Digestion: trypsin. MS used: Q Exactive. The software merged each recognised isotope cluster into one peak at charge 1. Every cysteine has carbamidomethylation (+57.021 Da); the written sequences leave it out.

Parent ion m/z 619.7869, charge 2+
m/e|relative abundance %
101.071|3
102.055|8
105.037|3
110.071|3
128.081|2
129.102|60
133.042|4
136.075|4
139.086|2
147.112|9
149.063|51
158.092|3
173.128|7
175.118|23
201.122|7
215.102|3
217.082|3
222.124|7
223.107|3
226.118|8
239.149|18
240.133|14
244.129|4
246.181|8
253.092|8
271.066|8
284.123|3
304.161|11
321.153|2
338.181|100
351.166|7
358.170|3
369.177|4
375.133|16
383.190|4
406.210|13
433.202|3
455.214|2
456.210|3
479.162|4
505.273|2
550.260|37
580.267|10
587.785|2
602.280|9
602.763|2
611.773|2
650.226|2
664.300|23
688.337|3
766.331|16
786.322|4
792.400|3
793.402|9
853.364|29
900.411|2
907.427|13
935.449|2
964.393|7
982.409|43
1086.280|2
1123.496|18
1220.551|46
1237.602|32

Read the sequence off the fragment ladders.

The 2+ precursor at m/z 619.7869 corresponds to a neutral mass of 1237.559 Da.

Here is the y series, read from the C-terminus and starting from water plus a proton (19.018):
y1 175.118: +156.100 = R
y2 304.161: +129.043 = E
y3 433.202: +129.041 = E
y4 580.267: +147.065 = F
y 766.331: +186.064 = a gap consistent with W, or A + D, or E + G
y 853.364: +87.033 = S
y 982.409: +129.045 = E
Remainder from the last y ion to MH+: 256.16 = a gap consistent with K + Q

Combined: (256.16 Da)ES(186.064 Da)FEER. These steps give only the mass of each gap.

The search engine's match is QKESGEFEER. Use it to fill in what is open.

256.16: QK, 256.154 by calculation
186.064: GE, 186.064 by calculation
Peptide mass: 1237.557 Da (calculated).

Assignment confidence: firm, 99%
Explained peaks: {"a1": 101.071, "Imm-E": 102.055, "y1-NH3": 158.092, "y1": 175.118, "b2-H2O": 239.149, "b2-NH3": 240.133, "y2": 304.161, "b3-NH3": 369.177, "y3": 433.202, "b4-NH3": 456.210, "y4": 580.267, "y6": 766.331, "y7": 853.364, "y8-H2O": 964.393, "y8": 982.409}